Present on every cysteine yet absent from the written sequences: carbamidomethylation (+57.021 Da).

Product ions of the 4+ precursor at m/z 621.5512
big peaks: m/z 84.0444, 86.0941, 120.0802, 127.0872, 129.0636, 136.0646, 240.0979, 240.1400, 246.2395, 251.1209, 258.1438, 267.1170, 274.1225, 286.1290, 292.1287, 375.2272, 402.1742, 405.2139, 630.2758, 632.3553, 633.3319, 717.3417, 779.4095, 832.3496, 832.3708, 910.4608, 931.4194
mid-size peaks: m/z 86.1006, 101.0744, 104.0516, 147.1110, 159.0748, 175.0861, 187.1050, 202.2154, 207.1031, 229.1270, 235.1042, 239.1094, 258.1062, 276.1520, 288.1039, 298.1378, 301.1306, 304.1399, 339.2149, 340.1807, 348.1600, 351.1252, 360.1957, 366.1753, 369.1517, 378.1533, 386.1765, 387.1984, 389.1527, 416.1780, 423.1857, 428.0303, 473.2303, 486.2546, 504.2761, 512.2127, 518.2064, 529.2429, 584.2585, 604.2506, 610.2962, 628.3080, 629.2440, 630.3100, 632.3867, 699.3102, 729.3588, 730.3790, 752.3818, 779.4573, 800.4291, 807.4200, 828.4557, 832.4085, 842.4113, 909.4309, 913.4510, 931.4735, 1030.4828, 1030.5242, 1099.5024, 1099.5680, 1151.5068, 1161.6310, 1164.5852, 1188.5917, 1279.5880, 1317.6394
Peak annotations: 147.11: y1 +K, 276.15: y2 +E, 375.23: y3 +V, 632.36: y6 +SGL, 779.41: y7 +F, 910.46: y8 +M, 604.25: b5, 717.34: b6 +L, 832.37: b7 +D, 931.42: b8 +V, 1030.48: b9 +V, 1188.59: b11 +SA, 1317.64: b12 +E, 258.14: y2-H2O, 931.47: y17-H2O++, 699.31: b6-H2O, 1099.50: b10-H2O, 175.09: a2, 292.13: internal-FSG, 366.18: internal-HLD, 402.17: internal-TYH, 84.04: imm. E-H2O, 86.09: imm. L/I, 104.05: imm. M, 120.08: imm. F
Best candidate: AMTYHLDVVSAEQQMFSGLVEK (prob. 99%)
Chemical formula: C109H171N27O35S2 | Mass error: -4.6 ppm | Intensity explained: 35% | Backbone bonds with an ion: 13 of 21 | Precursor neutral mass: 2482.176 Da

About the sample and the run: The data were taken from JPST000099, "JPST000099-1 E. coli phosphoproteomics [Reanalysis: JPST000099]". The origin of the sample is Escherichia coli. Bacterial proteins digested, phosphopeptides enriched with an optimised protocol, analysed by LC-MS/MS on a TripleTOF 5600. Sample conditions: extract: phosphopeptide enrichment. Digestion protease: trypsin. Spectrometer: TripleTOF 5600.